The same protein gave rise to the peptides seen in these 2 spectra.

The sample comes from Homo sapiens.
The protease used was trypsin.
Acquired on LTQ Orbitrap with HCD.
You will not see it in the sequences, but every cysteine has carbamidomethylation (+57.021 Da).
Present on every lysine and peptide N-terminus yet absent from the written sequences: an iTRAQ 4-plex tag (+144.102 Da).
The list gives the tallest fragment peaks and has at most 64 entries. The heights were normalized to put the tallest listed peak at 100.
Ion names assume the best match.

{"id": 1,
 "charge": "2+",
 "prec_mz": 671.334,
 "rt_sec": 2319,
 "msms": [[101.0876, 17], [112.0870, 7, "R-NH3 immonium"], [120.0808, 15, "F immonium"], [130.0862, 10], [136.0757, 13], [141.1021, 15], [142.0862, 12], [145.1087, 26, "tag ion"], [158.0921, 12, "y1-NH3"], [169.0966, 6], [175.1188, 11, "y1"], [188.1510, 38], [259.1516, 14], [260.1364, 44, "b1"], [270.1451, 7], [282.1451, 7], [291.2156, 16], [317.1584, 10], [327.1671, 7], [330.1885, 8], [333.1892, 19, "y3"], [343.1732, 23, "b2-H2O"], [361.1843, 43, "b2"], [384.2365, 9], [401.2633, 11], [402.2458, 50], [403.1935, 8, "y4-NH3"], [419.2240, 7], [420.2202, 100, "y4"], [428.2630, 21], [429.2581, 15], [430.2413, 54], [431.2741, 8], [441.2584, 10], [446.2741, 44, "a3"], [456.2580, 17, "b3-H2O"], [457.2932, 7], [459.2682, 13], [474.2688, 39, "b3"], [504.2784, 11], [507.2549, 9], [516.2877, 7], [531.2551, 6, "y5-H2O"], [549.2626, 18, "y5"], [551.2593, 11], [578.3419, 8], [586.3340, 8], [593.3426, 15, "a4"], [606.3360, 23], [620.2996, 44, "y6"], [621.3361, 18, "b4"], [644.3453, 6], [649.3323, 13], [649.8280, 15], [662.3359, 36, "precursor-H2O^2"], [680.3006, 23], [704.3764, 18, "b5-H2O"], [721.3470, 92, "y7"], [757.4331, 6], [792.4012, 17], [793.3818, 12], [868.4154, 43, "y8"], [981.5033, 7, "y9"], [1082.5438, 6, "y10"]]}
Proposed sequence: DTLFTAESGTR
Assignment confidence: fairly high

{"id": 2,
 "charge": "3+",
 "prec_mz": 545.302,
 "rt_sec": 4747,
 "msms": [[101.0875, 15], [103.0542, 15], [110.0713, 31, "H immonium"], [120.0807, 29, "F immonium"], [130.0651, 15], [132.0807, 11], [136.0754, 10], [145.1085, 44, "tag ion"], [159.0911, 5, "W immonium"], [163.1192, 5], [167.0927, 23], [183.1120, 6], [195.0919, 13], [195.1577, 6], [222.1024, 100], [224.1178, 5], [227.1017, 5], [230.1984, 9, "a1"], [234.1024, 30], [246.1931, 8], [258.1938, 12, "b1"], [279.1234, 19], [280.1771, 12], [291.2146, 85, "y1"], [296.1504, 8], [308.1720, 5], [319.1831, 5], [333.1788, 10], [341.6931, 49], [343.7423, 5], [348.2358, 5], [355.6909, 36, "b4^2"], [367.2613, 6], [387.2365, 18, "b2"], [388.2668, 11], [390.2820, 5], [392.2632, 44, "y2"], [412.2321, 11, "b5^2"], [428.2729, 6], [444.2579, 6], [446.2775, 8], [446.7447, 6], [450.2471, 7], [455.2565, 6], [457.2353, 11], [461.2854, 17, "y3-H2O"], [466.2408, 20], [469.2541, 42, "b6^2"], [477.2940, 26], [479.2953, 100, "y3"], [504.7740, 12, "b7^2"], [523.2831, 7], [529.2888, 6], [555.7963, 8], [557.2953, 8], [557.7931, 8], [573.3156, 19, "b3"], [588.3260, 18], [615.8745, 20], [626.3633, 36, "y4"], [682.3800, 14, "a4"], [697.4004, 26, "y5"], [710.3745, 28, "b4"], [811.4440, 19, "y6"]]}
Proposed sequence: IEWHLNAFSTK
Assignment confidence: high

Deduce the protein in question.
Collagen alpha-1(XIV) chain (COL14A1, Q05707).